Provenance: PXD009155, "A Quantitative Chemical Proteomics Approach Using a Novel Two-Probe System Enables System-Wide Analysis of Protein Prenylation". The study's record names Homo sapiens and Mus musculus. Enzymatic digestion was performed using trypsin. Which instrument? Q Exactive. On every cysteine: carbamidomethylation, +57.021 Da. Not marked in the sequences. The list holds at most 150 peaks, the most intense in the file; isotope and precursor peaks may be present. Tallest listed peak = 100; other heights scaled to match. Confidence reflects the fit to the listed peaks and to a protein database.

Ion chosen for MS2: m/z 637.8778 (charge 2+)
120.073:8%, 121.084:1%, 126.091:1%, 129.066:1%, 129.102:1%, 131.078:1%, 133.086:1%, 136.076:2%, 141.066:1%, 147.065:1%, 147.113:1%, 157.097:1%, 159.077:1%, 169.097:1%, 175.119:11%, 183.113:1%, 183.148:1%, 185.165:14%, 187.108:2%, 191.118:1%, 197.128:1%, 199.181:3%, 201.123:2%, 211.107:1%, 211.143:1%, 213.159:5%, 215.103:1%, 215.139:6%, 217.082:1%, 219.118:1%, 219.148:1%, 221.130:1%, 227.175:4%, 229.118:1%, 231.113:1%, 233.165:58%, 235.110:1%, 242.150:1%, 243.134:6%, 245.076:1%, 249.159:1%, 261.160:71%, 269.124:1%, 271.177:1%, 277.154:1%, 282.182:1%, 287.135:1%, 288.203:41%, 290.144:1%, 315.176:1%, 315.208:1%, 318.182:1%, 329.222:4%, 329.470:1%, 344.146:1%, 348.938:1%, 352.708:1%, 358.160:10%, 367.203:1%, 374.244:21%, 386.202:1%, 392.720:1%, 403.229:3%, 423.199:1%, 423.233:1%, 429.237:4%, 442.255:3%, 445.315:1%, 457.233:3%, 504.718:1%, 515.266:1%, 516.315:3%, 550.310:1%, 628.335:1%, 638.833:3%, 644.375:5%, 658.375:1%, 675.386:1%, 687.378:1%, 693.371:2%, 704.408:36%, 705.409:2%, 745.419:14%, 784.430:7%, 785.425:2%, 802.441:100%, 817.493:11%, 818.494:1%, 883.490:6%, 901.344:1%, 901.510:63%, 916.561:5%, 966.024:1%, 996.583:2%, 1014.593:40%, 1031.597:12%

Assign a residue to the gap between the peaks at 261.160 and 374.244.
The gap comes to 113.084. The residue that fits is leucine or isoleucine (L/I), residue mass 113.084.

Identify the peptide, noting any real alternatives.
FLLVGTQIDLR
Est. probability: 0.99
Other candidates: -

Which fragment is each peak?
int. VG-CO 129.10
int. GT-H2O 141.07
int. VG 157.10
int. GT 159.08
y1+ 175.12
int. LV-CO 185.17
int. LL-CO 199.18
int. ID-CO 201.12
int. LV 213.16
int. LL 227.18
int. ID 229.12
a2+ 233.17
int. QI 242.15
b2+ 261.16
int. GTQ-H2O 269.12
y2-NH3+ 271.18
int. GTQ 287.14
y2+ 288.20
b3+ 374.24
y3-NH3+ 386.20
y7-H2O++ 392.72
y3+ 403.23
y8-H2O++ 442.26
y4+ 516.32
y5+ 644.38
y6+ 745.42
y7-H2O+ 784.43
y7+ 802.44
y8+ 901.51
y9-H2O+ 996.58
y9+ 1014.59

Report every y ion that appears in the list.
y1, y2, y3, y4, y5, y6, y7, y8 and y9.

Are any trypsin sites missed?
Missed sites: 0.